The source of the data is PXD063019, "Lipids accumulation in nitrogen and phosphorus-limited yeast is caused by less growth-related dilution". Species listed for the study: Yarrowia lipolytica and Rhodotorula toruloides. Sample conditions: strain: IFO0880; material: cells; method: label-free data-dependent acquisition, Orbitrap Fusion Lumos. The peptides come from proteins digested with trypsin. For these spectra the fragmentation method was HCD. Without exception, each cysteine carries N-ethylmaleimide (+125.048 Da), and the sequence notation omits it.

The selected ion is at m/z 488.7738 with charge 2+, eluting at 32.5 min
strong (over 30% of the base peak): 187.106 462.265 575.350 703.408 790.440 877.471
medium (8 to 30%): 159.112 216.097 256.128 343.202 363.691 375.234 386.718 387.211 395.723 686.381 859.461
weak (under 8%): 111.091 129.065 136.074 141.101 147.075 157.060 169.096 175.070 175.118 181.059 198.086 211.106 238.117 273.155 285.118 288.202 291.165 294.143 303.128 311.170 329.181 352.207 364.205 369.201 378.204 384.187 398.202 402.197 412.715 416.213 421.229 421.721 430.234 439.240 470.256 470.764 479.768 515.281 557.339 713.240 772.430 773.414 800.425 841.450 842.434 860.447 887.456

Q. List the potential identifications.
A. VSSQLSSLR, 0.99

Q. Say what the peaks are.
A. 147.075 is SS-CO internal, 157.060 is SS-H2O internal, 159.112 is a2, 169.096 is b2-H2O, 175.070 is SS internal, 175.118 is y1, 187.106 is b2, 198.086 is SQ-H2O internal, 216.097 is SQ internal, 256.128 is b3-H2O, 285.118 is SSQ-H2O internal, 288.202 is y2, 303.128 is SSQ internal, 311.170 is SQL-H2O internal, 329.181 is SQL internal, 343.202 is y6-H2O++, 352.207 is y6++, 375.234 is y3, 384.187 is b4-H2O, 386.718 is y7-H2O++, 387.211 is y7-NH3++, 395.723 is y7++, 402.197 is b4, 416.213 is SSQL internal, 430.234 is y8-H2O++, 439.240 is y8++, 462.265 is y4, 479.768 is parent-H2O++, 515.281 is b5, 557.339 is y5-H2O, 575.350 is y5, 686.381 is y6-NH3, 703.408 is y6, 772.430 is y7-H2O, 773.414 is y7-NH3, 790.440 is y7, 859.461 is y8-H2O, 860.447 is y8-NH3, 877.471 is y8